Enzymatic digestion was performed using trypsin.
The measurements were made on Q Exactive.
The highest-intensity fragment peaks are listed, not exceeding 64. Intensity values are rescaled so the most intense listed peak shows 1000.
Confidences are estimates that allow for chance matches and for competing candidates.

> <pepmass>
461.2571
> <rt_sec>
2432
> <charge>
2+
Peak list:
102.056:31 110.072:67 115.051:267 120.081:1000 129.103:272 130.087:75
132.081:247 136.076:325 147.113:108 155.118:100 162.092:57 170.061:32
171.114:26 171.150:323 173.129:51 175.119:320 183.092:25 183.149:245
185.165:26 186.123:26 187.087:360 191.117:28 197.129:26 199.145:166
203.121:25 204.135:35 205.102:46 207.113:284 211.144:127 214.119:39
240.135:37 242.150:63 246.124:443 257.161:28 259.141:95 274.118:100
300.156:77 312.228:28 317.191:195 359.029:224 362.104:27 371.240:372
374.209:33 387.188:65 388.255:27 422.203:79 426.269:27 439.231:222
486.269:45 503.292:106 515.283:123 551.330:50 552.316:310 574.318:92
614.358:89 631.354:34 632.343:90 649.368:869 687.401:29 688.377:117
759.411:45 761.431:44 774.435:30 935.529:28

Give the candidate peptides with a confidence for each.
FSLGELQK (99%)

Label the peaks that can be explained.
* 102.056 = imm(E)
* 120.081 = imm(F)
* 129.103 = y1-H2O
* 130.087 = y1-NH3
* 147.113 = y1
* 207.113 = a2
* 257.161 = y2-H2O
* 388.255 = y3
* 574.318 = y5
* 687.401 = y6
* 774.435 = y7
Likely interfering peptide: VVIVGGVAGGASVAAR (3+), giving y1 175.119, b2 199.145, b3 312.228, y3 317.191, y5 503.292, y7 631.354, y8 688.377, y9 759.411